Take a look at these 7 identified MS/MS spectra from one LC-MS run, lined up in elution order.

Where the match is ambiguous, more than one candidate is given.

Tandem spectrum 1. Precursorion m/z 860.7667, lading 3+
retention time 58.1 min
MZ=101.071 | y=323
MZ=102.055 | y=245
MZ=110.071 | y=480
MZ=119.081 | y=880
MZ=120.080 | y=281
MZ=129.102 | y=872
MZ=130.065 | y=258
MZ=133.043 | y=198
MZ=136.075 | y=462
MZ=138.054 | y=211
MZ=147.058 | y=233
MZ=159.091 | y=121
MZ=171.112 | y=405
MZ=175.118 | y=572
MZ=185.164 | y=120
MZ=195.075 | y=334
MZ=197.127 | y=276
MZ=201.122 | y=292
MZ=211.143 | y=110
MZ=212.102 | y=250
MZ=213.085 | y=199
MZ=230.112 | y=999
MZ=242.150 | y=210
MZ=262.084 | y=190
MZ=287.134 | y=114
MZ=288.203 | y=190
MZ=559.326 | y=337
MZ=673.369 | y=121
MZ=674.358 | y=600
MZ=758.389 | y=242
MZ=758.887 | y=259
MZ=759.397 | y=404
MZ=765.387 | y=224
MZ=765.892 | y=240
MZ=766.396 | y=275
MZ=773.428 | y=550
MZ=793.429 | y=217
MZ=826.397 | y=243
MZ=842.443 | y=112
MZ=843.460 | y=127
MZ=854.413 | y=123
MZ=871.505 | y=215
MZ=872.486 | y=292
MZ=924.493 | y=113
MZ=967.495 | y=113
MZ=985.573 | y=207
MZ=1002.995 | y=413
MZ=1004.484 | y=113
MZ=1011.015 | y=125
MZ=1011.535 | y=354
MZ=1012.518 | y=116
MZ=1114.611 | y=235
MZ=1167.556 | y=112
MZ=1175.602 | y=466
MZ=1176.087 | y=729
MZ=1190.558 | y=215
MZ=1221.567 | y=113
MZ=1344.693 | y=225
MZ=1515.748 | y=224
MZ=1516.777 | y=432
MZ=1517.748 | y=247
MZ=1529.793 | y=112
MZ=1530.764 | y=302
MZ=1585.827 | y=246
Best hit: TQGGSQSSYVLQTEELVVN(+0.98)KQQR
Certainty: probable
Other possibilities: -
Modified residues: deamidation on N19
Formula: C108H178N32O41
Mass error: -1.7 ppm
Source protein: Semenogelin-2 (SEMG2, Q02383)
Organism: Homo sapiens
Observed mass: 2579.278 Da
Fragment matches: [(230.112, "b2"), (1176.087, "y21^2"), (674.358, "y5"), (175.118, "y1"), (773.428, "y6"), (136.075, "immonium Y"), (1011.535, "y17^2"), (559.326, "y4"), (101.071, "immonium Q"), (872.486, "y7"), (212.102, "b2-18"), (1585.827, "y13"), (102.055, "immonium E"), (1114.611, "y9"), (1344.693, "y11"), (765.387, "y20^3"), (793.429, "y13^2"), (985.573, "y8"), (213.085, "b2-17"), (287.134, "b3"), (924.493, "y15^2")]

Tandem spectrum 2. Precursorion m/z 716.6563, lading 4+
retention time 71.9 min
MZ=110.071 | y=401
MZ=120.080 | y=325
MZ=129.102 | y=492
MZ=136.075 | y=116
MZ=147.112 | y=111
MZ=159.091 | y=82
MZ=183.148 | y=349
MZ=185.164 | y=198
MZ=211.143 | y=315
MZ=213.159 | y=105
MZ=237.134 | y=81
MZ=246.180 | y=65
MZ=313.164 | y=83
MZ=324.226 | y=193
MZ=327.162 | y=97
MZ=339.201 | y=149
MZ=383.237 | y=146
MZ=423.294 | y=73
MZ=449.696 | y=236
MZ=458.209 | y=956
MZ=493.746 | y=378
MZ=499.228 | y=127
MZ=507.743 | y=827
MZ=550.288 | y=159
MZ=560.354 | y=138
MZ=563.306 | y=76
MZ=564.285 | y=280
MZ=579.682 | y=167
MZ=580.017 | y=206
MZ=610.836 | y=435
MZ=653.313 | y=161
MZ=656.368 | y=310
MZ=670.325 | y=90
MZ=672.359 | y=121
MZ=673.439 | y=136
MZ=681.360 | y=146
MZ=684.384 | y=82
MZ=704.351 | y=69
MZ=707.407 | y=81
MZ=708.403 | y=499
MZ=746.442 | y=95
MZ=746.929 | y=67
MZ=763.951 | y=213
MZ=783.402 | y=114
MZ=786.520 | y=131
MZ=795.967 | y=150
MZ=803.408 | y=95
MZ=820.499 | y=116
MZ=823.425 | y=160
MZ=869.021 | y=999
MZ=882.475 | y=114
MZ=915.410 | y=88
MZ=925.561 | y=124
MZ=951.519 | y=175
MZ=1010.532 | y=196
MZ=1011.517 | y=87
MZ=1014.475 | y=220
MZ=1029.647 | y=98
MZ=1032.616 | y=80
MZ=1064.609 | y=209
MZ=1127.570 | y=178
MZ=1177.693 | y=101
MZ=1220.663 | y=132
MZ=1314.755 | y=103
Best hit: KQVC(+57.02)HFDVIPILVHLLKDPVEHVK
Certainty: confident
Other possibilities: -
Modified residues: carbamidomethylation on C4
Formula: C133H215N35O33S
Mass error: +0.7 ppm
Source protein: Radial spoke head 14 homolog (RSPH14, Q9UHP6)
Organism: Homo sapiens
Observed mass: 2862.596 Da
Fragment matches: [(869.021, "y15^2"), (458.209, "b7^2"), (507.743, "b8^2"), (708.403, "y6"), (129.102, "y1-18"), (110.071, "immonium H"), (183.148, "int. IP-28"), (120.080, "b2-18^2"), (211.143, "int. IP"), (564.285, "b9^2"), (449.696, "b7-17^2"), (1014.475, "b8"), (763.951, "y13^2"), (1064.609, "y9"), (580.017, "y15^3 isotope"), (185.164, "int. VI-28"), (324.226, "int. IPI"), (1127.570, "b9"), (951.519, "y8"), (579.682, "y15^3"), (653.313, "b5"), (823.425, "y7"), (339.201, "b3-17"), (383.237, "y3"), (560.354, "int. PILVH"), (673.439, "int. PILVHL"), (499.228, "b4-17"), (925.561, "y16^2"), (820.499, "y14^2"), (147.112, "y1"), (213.159, "int. VI"), (1314.755, "y11"), (1177.693, "y10"), (327.162, "b5^2"), (915.410, "b7"), (707.407, "y12^2"), (237.134, "int. VH"), (1032.616, "y18^2"), (423.294, "int. VIPI"), (246.180, "y2")]

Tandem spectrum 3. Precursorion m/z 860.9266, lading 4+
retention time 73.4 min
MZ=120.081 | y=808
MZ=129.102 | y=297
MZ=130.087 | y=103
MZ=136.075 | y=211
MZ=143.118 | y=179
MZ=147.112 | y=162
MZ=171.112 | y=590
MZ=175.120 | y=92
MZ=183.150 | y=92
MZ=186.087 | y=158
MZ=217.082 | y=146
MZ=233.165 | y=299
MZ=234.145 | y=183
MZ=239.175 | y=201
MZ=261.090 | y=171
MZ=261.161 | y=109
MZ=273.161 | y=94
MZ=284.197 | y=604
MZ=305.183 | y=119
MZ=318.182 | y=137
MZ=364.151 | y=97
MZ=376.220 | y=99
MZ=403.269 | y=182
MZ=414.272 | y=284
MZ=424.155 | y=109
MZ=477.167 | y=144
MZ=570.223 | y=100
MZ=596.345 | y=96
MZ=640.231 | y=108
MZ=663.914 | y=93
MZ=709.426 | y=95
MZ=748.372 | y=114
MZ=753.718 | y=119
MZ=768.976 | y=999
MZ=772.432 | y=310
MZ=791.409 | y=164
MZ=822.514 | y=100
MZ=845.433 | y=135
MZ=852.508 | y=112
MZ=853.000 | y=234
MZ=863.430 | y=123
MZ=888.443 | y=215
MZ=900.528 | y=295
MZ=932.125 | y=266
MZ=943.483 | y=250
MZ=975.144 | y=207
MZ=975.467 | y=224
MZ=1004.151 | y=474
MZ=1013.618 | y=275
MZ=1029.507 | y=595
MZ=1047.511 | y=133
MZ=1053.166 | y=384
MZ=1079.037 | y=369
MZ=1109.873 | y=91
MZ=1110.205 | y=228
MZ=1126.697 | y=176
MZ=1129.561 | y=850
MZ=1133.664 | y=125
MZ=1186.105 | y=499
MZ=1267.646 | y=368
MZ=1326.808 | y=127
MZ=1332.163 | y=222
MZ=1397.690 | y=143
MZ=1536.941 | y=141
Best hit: IGLFSEMEYITVGDKYVSQFNRPFNEAASK
Certainty: confident
Other possibilities: -
Modified residues: none
Formula: C156H234N38O48S
Mass error: +0.4 ppm
Source protein: Cilia-and flagella-associated protein 96 (CFAP96, A7E2U8)
Organism: Homo sapiens
Observed mass: 3439.677 Da
Fragment matches: [(1129.561, "y20^2"), (120.081, "immonium F"), (284.197, "b3"), (1029.507, "y18^2"), (171.112, "b2"), (1186.105, "y21^2"), (1004.151, "y26^3"), (1053.166, "y27^3"), (1079.037, "y19^2"), (1267.646, "y22^2"), (233.165, "int. LF-28"), (129.102, "y1-18"), (932.125, "y24^3"), (943.483, "y16^2"), (1110.205, "y29^3 isotope"), (1332.163, "y23^2"), (888.443, "y23^3"), (136.075, "immonium Y"), (975.144, "y25^3"), (234.145, "y2"), (143.118, "a2"), (261.090, "int. EM"), (147.112, "y1"), (217.082, "int. SE"), (477.167, "int. SEME"), (1397.690, "y24^2"), (318.182, "int. GLF"), (845.433, "y22^3"), (863.430, "y8"), (305.183, "y3"), (748.372, "y13^2"), (424.155, "int. MEY"), (261.161, "int. LF"), (130.087, "y1-17"), (376.220, "y4"), (364.151, "int. FSE"), (1109.873, "y29^3")]

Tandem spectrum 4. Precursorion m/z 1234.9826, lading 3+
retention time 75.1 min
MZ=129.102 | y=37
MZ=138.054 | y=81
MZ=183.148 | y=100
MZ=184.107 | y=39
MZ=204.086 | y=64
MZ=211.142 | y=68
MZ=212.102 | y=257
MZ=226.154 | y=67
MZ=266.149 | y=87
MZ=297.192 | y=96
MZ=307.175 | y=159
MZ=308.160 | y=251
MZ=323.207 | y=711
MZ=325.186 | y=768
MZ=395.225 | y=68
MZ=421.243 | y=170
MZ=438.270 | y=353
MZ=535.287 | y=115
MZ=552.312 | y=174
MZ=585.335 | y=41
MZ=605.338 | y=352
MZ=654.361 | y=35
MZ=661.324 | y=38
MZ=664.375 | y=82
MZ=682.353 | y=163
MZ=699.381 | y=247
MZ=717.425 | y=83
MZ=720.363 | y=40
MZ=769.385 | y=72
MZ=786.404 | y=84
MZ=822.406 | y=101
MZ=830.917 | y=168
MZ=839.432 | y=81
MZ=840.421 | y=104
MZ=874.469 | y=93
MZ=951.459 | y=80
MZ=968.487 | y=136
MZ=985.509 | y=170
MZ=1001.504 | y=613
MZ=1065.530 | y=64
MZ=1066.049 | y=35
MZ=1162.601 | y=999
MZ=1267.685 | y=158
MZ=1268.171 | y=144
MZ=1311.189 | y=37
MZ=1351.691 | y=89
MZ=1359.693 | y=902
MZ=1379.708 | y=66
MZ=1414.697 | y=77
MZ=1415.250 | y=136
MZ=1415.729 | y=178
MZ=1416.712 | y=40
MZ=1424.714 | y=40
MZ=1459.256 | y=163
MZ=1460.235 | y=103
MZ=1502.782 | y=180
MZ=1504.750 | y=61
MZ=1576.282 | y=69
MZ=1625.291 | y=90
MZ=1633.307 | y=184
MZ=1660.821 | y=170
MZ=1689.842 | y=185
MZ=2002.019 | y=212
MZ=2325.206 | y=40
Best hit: NPILNFSAQPSPLPPKPPFPGPGQYEIVDYLGPR
Certainty: probable
Other possibilities: -
Modified residues: none
Formula: C175H260N42O47
Mass error: +0.4 ppm
Source protein: O(6)-methylguanine-induced apoptosis 2 (STPG1, Q5TH74)
Organism: Homo sapiens
Observed mass: 3701.926 Da
Fragment matches: [(1162.601, "y21^2"), (1359.693, "y25^2"), (325.186, "b3"), (323.207, "int. PPK"), (1001.504, "y18^2"), (438.270, "b4"), (605.338, "y5"), (212.102, "b2"), (308.160, "b3-17"), (699.381, "b6"), (2002.019, "y18"), (1633.307, "y30^2"), (1502.782, "y28^2"), (552.312, "b5"), (1660.821, "y15"), (421.243, "b4-17"), (985.509, "b9"), (830.917, "y15^2"), (682.353, "b6-17"), (1459.256, "y27^2"), (307.175, "b3-18"), (1267.685, "y23^2"), (968.487, "b9-17"), (535.287, "b5-17"), (840.421, "b8-17"), (822.406, "y15-17^2"), (183.148, "int. PI-28"), (297.192, "a3"), (786.404, "b7"), (664.375, "int. PPKPPF"), (839.432, "b8-18"), (769.385, "b7-17"), (211.142, "int. PI"), (395.225, "int. PSPL"), (226.154, "int. PK"), (1379.708, "b13"), (1065.530, "b10-17"), (585.335, "int. PILNF"), (720.363, "y6"), (184.107, "a2"), (1311.189, "y24^2")]

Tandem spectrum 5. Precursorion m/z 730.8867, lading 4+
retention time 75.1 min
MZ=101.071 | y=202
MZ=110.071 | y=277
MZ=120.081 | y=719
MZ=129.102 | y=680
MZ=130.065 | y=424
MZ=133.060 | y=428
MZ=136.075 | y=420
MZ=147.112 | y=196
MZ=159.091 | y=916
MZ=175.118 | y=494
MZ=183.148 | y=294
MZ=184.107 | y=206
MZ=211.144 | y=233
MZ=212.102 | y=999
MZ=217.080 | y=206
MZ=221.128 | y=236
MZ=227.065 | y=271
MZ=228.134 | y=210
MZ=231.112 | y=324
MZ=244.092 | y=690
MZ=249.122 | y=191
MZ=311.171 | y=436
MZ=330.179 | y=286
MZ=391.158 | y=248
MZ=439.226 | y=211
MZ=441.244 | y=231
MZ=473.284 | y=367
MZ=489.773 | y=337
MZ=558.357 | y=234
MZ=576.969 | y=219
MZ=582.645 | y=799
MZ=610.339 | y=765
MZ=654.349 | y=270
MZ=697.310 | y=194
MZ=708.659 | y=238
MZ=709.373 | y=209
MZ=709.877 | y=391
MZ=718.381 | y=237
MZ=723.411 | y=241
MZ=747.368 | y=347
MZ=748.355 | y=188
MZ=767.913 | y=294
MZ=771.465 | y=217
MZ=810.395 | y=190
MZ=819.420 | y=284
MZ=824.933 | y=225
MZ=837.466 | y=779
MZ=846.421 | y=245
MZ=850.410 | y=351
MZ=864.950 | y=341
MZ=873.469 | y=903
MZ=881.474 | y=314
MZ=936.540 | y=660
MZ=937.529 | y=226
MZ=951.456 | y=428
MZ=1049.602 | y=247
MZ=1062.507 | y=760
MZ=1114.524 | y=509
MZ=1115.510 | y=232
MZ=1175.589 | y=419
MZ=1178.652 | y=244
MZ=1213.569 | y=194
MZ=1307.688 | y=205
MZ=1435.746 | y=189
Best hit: DQFN(+0.98)KLVTDLPNVQEEIVNIHNALR
Certainty: confident
Other possibilities: -
Modified residues: deamidation on N4
Formula: C128H206N36O42
Mass error: +3.0 ppm
Source protein: Cysteine-rich secretory protein 1 (CRISP1, P54107)
Organism: Homo sapiens
Observed mass: 2919.518 Da
Fragment matches: [(212.102, "int. PN"), (873.469, "y15^2"), (582.645, "y15^3"), (837.466, "y7"), (610.339, "y5"), (1062.507, "b9"), (120.081, "immonium F"), (244.092, "b2"), (936.540, "y8"), (175.118, "y1"), (311.171, "int. PNV"), (1175.589, "b10"), (709.877, "y12-17^2"), (473.284, "y4"), (747.368, "b6"), (864.950, "y15-17^2"), (183.148, "int. LP-28"), (767.913, "y13^2"), (110.071, "immonium H"), (227.065, "b2-17"), (654.349, "y11^2"), (391.158, "b3"), (1049.602, "y9"), (846.421, "b7"), (1178.652, "y10"), (723.411, "y6"), (718.381, "y12^2"), (211.144, "int. LP"), (824.933, "y14^2"), (439.226, "int. PNVQ"), (228.134, "int. VQ"), (709.373, "y12-18^2"), (184.107, "int. PN-28"), (217.080, "int. TD"), (1307.688, "y11"), (101.071, "immonium Q"), (697.310, "int. PNVQEE"), (1435.746, "y12")]

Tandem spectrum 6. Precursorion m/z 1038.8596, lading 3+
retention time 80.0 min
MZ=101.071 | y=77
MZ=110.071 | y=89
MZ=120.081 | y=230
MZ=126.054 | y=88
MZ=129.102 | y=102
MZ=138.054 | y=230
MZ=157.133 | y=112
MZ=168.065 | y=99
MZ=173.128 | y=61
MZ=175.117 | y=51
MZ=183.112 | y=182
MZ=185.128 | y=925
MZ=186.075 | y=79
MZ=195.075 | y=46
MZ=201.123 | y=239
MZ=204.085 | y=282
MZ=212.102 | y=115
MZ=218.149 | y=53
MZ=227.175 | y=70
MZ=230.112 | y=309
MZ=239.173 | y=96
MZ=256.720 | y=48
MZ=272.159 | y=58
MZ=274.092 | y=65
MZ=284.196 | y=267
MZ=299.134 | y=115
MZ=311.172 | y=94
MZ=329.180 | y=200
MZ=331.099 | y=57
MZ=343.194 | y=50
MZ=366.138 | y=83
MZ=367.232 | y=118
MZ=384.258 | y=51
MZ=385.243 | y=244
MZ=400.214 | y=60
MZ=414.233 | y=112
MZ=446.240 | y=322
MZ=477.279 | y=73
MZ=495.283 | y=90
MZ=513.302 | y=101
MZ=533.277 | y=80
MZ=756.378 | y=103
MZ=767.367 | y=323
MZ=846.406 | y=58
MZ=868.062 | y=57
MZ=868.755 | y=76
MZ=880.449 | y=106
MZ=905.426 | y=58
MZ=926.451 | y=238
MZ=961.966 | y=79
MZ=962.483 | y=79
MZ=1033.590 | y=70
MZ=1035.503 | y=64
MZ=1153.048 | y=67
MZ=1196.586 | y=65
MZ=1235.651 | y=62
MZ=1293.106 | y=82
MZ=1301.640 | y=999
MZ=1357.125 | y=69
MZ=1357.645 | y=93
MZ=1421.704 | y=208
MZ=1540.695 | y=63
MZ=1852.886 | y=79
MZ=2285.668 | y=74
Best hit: LAVTQPNSSFFAGMLEGELNKLSFSPMAK
Certainty: probable
Other possibilities: -
Modified residues: none
Formula: C140H220N34O42S2
Mass error: +0.1 ppm
Source protein: Fibronectin type III domain-containing protein 8 (FNDC8, Q8TC99)
Organism: Homo sapiens
Observed mass: 3113.557 Da
Fragment matches: [(1301.640, "y24^2"), (185.128, "b2"), (767.367, "y7"), (446.240, "y4"), (230.112, "int. TQ"), (284.196, "b3"), (385.243, "b4"), (201.123, "y2-17"), (120.081, "immonium F"), (329.180, "int. VTQ"), (367.232, "b4-18"), (299.134, "int. PNS"), (212.102, "int. PN"), (157.133, "a2"), (880.449, "y8"), (129.102, "y1-18"), (513.302, "b5"), (311.172, "int. VTQ-18"), (495.283, "b5-18"), (1293.106, "y24-17^2"), (533.277, "y5"), (101.071, "immonium Q"), (400.214, "int. AVTQ"), (272.159, "int. AVT"), (218.149, "y2")]

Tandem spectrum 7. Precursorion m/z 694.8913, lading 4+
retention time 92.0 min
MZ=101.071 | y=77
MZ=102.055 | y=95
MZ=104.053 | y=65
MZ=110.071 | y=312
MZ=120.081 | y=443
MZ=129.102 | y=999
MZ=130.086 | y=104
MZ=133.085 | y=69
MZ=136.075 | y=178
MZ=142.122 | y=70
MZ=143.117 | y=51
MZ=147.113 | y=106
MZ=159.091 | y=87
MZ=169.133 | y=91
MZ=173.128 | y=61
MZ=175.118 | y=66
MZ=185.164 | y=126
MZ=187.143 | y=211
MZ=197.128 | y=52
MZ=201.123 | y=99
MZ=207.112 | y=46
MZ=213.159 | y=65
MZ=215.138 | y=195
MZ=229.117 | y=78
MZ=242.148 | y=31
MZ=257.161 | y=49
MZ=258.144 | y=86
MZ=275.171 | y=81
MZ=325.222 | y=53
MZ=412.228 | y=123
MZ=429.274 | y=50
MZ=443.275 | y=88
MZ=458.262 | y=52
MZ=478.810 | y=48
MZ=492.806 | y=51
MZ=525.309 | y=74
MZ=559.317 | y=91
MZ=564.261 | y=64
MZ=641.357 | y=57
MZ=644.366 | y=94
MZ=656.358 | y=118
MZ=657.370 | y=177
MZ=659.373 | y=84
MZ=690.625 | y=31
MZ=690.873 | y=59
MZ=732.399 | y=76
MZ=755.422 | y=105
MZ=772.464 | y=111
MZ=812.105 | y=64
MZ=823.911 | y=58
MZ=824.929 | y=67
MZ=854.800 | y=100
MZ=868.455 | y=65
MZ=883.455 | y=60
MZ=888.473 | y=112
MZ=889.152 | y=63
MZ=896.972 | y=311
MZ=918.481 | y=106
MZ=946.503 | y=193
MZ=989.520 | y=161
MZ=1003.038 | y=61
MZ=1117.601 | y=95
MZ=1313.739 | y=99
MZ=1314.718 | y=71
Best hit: LTKDSVKIVGSTSFPVKAYVMLHQK
Certainty: confident
Other possibilities: -
Modified residues: none
Formula: C127H210N32O35S
Mass error: +0.1 ppm
Source protein: Zona pellucida-binding protein 1 (ZPBP, Q9BS86)
Organism: Homo sapiens
Observed mass: 2775.536 Da
Fragment matches: [(129.102, "y1-18"), (120.081, "immonium F"), (110.071, "immonium H"), (896.972, "y16^2"), (187.143, "a2"), (215.138, "b2"), (946.503, "y17^2"), (136.075, "immonium Y"), (657.370, "y11^2"), (989.520, "y8"), (185.164, "int. IV-28"), (412.228, "y3"), (656.358, "y5"), (888.473, "y16-17^2"), (772.464, "b7"), (147.113, "y1"), (918.481, "y7"), (755.422, "y6"), (130.086, "y1-17"), (854.800, "y23^3"), (1313.739, "y11"), (1117.601, "y9"), (644.366, "b6"), (559.317, "y9^2"), (443.275, "b8^2"), (258.144, "y2-17"), (275.171, "y2"), (101.071, "immonium Q"), (732.399, "b14^2"), (525.309, "y4"), (868.455, "y15^2"), (213.159, "int. IV"), (104.053, "immonium M"), (812.105, "y22^3"), (1003.038, "y18^2"), (690.873, "parent-17^4 isotope"), (641.357, "y23^4"), (325.222, "b3-18"), (458.262, "b4"), (197.128, "b2-18"), (492.806, "b9^2"), (257.161, "y2-18"), (690.625, "parent-17^4")]

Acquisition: Organism(s): Homo sapiens. Sample details: material: ejaculated spermatozoa. Proteins were proteolysed with trypsin. Frag. method: HCD.